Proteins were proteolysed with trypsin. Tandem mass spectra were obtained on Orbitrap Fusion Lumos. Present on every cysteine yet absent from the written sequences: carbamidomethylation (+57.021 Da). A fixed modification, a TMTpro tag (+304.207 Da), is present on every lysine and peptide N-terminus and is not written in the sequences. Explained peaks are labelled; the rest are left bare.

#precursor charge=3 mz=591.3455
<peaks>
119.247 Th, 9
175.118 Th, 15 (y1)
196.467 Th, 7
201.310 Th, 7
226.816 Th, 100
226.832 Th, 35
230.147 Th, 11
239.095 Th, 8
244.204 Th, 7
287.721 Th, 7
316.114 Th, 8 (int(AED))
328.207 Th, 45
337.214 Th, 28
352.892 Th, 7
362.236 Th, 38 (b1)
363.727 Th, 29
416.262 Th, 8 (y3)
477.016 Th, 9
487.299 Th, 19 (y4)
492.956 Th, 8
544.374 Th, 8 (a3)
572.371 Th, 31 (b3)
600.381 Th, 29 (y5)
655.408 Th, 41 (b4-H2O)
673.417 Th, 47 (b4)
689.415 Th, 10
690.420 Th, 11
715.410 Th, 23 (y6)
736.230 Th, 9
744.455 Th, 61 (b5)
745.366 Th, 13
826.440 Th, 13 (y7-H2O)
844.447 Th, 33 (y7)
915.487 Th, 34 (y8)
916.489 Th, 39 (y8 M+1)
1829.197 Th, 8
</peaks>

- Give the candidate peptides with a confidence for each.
  GPITALAEDLAQLR
P(correct): 0.99

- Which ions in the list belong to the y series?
  y1, y3, y4, y5, y6, y7 and y8.

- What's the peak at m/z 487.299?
  m/z 487.299 is labelled y4, which refers to the last 4 residues (AQLR), charge 1+.

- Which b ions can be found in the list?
  b1, b3, b4 and b5.

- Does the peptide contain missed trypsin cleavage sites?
  Zero.